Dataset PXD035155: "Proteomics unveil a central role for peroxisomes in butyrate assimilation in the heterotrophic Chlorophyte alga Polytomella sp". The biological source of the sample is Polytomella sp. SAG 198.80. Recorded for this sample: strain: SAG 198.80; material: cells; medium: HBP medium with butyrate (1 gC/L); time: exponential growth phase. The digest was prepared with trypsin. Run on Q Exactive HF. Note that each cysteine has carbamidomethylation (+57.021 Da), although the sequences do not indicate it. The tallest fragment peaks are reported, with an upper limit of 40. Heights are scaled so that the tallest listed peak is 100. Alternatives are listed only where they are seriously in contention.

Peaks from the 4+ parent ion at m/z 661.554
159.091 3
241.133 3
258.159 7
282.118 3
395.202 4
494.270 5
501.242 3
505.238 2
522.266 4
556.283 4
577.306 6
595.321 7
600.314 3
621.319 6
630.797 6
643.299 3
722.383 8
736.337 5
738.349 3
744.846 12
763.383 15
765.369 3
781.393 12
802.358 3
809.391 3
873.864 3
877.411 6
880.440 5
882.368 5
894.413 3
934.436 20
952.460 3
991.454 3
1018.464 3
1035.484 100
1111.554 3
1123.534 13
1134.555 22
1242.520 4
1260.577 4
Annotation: immonium W (159.091), b3 (282.118), b4 (395.202), b5 (494.270), y4-NH3 (505.238), y4 (522.266), b6-H2O (577.306), b6 (595.321), y11^2 (630.797), y6 (722.383), y13-NH3^2 (736.337), y13^2 (744.846), b7-H2O (763.383), b7 (781.393), y14^2 (802.358), y15-NH3^2 (873.864), y15^2 (882.368), y8 (952.460), y10 (1123.534), y11 (1260.577)
Proposed sequence: SGHIVTWVCDPMHGNTETVNNFK
Reliability: confident
PTMs: only the fixed ones
Molecular formula: C114H171N33O36S2
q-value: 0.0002
Measured neutral mass: 2642.187 Da
Stretches of unproven order: S1-H3, P11-M12, G14-N15, T16-E17, T18-V19, N20-K23
Likely also present: WVTGNYVYYR (2+, m/z 660.82): y3 (501.242), y4 (600.314), y6 (877.411), y7 (934.436), y8 (1035.484), y9 (1134.555)